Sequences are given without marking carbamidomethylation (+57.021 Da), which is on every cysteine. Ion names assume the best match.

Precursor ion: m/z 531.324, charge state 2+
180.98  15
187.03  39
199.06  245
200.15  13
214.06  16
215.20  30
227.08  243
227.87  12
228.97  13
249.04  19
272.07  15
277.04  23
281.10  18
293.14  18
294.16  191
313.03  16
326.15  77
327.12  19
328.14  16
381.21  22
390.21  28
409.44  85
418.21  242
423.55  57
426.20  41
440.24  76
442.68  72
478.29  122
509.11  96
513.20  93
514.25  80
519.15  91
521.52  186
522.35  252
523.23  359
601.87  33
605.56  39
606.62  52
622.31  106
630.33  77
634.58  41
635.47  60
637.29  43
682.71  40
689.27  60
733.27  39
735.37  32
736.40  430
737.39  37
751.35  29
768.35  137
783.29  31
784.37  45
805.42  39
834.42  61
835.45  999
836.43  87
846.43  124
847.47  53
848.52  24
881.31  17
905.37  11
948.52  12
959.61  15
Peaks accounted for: 199.06 is a2; 227.08 is b2; 294.16 is y2; 326.15 is b3; 418.21 is y7²⁺; 440.24 is b4; 523.23 is y4; 622.31 is y5; 635.47 is b6-H2O; 736.40 is y6; 737.39 is y6 13C; 751.35 is b7-NH3; 768.35 is b7; 835.45 is y7; 836.43 is y7 13C
Proposed peptide: LIVNVNDLR[Label:13C(6)]
Est. probability: 99%
PTMs: a heavy SILAC label on R9
Elemental formula: C40[13C]6H82N14O14
Monoisotopic mass: 1060.6336 Da
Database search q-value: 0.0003
Organism: Homo sapiens
Observed mass: 1060.633 Da
Order not shown by the fragments: N6-D7, L8-R9

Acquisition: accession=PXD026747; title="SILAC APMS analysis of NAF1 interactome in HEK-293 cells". The sample material stems from Homo sapiens. The sample: strain: Flp-In T-REx 293; material: cells; time: 3 h induction. Protein digestion was performed with trypsin. Run on LTQ Orbitrap Elite. Fragment tolerance: 0.5 m/z.